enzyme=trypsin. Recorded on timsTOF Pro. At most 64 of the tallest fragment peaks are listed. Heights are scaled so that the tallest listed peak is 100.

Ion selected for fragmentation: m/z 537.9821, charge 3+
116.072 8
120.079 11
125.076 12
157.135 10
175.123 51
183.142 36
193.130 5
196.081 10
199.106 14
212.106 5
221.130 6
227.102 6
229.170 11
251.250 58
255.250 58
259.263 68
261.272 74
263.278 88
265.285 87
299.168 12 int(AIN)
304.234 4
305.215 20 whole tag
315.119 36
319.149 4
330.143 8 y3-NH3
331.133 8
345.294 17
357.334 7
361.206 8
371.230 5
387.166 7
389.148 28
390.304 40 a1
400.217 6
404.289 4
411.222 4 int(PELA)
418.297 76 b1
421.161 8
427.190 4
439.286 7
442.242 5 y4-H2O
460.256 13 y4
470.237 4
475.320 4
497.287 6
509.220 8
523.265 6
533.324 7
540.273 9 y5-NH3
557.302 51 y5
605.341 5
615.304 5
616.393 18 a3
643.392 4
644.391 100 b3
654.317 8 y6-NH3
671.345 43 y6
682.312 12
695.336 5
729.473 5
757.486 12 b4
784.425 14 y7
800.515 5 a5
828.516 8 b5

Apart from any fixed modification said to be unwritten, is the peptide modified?
Reportable modification: yes; a TMTpro tag on the N-terminus.

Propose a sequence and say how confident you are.
[+304.2071]-IPELAINPLGDR, 99%